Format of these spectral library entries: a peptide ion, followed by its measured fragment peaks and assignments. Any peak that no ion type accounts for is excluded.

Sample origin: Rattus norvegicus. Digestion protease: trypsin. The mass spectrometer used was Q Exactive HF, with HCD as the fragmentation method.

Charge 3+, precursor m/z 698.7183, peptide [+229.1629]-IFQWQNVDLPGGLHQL
101.072	156	Q immonium
110.072	171	H immonium
120.081	238	F immonium
159.092	585	W immonium
183.149	80	internal LP-CO
186.124	91	internal NV-CO
211.145	96	internal LP
214.119	90	internal NV
230.171	162	whole tag
243.109	67	internal QN
243.135	68	y2-NH3
266.124	81	internal HQ
315.145	88	internal QW
343.255	229	b1
361.203	140	y7++
397.220	209	y3
462.249	189	internal PGGLH
490.322	217	b2
618.383	999	b3
624.349	95	y6
721.401	691	y7
776.469	67	a4
804.460	334	b4
834.481	85	y8
932.526	242	b5
949.511	189	y9
1046.557	155	b6
1260.657	120	b8
Estimated probability: 99%

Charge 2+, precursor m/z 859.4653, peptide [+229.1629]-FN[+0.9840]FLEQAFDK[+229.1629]
101.071	62	Q immonium
120.081	181	F immonium
230.171	606	whole tag
349.243	78	a1
376.276	605	y1
377.235	135	b1
491.309	83	y2
492.265	999	b2
638.375	194	y3
639.338	75	b3
709.399	63	y4
837.462	70	y5
850.956	82	precursor-NH3++
881.456	71	b5
966.507	50	y6
1009.524	49	b6
1079.586	64	y7
1080.564	49	b7
1226.667	387	y8
1341.707	92	y9
1342.677	125	b9
Estimated probability: 99%

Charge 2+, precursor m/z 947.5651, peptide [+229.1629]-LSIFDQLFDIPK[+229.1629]
101.072	35	Q immonium
120.081	66	F immonium
230.171	363	whole tag
315.260	90	a1
343.255	167	b1
376.276	279	y1
430.287	140	b2
473.330	999	y2
515.378	59	a3
543.372	151	b3
586.413	390	y3
690.441	88	b4
701.442	86	y4
805.468	324	b5
848.514	104	y5
933.524	138	b6
939.040	122	precursor-NH3++
961.592	45	y6
1046.611	98	b7
1072.631	37	y7-NH3
1089.644	139	y7
1193.682	50	b8
1204.669	57	y8
1308.708	347	b9
1351.741	42	y9
1421.789	144	b10
1422.791	147	b10 isotope
1551.873	46	y11
Estimated probability: 99%

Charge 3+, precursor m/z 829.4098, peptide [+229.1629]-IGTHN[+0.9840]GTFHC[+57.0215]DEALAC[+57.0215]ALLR
110.072	999	H immonium
120.081	546	F immonium
175.119	433	y1
230.171	633	whole tag
343.254	267	b1
447.240	208	b7-H2O++
456.244	155	b7++
501.326	160	b3
598.308	302	b9++
610.387	122	a4
632.359	228	y5
638.389	306	b4
703.393	470	y6
714.843	400	y12++
735.835	372	b11++
753.412	548	b5
800.355	296	b12++
816.476	310	y7
823.414	363	precursor-H2O+++
867.406	246	y15++
887.516	453	y8
924.926	178	y16++
1016.562	382	y9
1030.552	176	a8
1058.546	314	b8
1131.589	516	y10
1291.617	776	y11
1428.671	146	y12
Estimated probability: 99%

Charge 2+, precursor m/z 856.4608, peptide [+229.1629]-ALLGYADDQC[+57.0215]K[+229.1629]
136.076	105	Y immonium
230.171	999	whole tag
273.212	114	a1
301.208	388	b1
376.276	352	y1
386.298	96	a2
414.292	478	b2
527.376	371	b3
536.309	86	y2
584.399	190	b4
664.365	348	y3
719.461	74	a5
747.456	138	b5
779.391	238	y4
847.458	156	precursor-H2O++
847.948	278	precursor-NH3++
894.425	80	y5
933.529	158	b7
965.459	162	y6
1048.558	228	b8
1128.529	99	y7
1185.542	343	y8
1298.624	165	y9
1411.704	81	y10
Estimated probability: 99%

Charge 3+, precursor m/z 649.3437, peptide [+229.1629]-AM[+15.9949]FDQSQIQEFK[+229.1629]
101.072	416	Q immonium
102.055	82	E immonium
120.081	493	F immonium
198.088	150	internal QS-H2O
216.097	170	internal QS
230.171	529	whole tag
240.100	77	internal QE-H2O
242.151	127	internal QI
258.109	152	internal QE
263.105	97	internal FD
376.277	831	y1
381.720	159	y4-H2O++
448.245	309	b2
523.345	999	y2
595.313	205	b3
634.379	81	y3-H2O
646.341	163	b4-CH4SO
652.389	795	y3
710.340	508	b4
762.433	119	y4-H2O
763.425	370	y4-NH3
774.397	114	b5-CH4SO
780.448	787	y4
838.401	363	b5
861.427	93	b6-CH4SO
893.535	221	y5
907.421	128	b6-H2O
1035.478	63	b7-H2O
1053.490	460	b7
1102.582	73	b8-CH4SO
1166.575	67	b8
1167.569	77	b8 isotope
Estimated probability: 99%